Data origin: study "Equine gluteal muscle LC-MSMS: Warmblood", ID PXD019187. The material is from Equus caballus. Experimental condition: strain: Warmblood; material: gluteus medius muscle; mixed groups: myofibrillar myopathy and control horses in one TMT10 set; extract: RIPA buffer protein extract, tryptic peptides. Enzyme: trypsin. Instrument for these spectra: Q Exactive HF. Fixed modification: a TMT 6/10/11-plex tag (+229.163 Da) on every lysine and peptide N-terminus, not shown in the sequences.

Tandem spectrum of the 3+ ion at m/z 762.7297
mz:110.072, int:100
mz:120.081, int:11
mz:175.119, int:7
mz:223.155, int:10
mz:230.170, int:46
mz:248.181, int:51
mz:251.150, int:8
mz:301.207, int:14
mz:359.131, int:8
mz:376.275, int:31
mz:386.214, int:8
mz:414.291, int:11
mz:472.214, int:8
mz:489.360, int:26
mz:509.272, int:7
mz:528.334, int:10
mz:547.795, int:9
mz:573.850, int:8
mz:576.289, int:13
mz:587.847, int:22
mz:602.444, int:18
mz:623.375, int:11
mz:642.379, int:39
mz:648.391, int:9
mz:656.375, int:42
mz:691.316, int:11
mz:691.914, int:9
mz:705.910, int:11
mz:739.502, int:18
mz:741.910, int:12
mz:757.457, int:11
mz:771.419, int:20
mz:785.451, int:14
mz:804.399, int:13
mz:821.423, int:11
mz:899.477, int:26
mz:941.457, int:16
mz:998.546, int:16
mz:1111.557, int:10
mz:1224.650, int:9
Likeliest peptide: ALNQDQVIAVHIDNGFM[Oxidation]R, good
Elemental formula: C96[13C]4H161N28[15N]O30S
Calculated mass: 2285.1789 Da
Precursor error: -5.1 ppm
Explained intensity: 46%
Observed mass: 2285.167 Da
Peak assignments: 175.12: y1, 301.21: b1, 414.29: b2, 528.33: b3, 771.42: b5, 899.48: b6, 998.55: b7, 576.29: y5-CH4SO, 691.32: y6-CH4SO, 804.40: y7-CH4SO, 941.46: y8-CH4SO, 1111.56: y10-CH4SO, 1224.65: y11-CH4SO, 110.07: H immonium, 120.08: F immonium, 230.17: whole tag